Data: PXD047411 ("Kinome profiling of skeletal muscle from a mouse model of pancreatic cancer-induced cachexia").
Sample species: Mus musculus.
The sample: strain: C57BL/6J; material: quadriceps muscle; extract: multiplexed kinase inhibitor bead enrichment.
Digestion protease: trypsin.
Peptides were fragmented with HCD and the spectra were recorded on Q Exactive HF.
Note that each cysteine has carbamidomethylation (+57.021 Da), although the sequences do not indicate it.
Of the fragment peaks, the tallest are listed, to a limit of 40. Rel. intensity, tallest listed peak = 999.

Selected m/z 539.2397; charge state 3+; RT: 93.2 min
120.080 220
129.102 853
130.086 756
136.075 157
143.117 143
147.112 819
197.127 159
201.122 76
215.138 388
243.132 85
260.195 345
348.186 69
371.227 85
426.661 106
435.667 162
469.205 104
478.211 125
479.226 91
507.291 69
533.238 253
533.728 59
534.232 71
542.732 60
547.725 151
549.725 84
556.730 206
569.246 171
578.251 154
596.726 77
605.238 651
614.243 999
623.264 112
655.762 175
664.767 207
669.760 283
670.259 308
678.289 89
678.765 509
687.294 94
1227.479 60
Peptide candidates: {"ELQAFENIEDEIK, carrying a calcium ion in place of two protons (+37.947 Da) at an undetermined site": 0.40}
Precursor neutral mass: 1614.697 Da
Peaks accounted for:
120.080 220 imm(F)
129.102 853 y1-H2O
130.086 756 y1-NH3
136.075 157 none
143.117 143 none
147.112 819 y1
197.127 159 none
201.122 76 none
215.138 388 a2
243.132 85 b2
260.195 345 y2
348.186 69 none
371.227 85 y3-H2O
426.661 106 none
435.667 162 none
469.205 104 none
478.211 125 none
479.226 91 none
507.291 69 none
533.238 253 parent-H2O 3+
533.728 59 none
534.232 71 none
542.732 60 none
547.725 151 none
549.725 84 none
556.730 206 none
569.246 171 none
578.251 154 none
596.726 77 none
605.238 651 none
614.243 999 none
623.264 112 y10 2+
655.762 175 none
664.767 207 none
669.760 283 none
670.259 308 none
678.289 89 y11-H2O 2+
678.765 509 none
687.294 94 y11 2+
1227.479 60 b10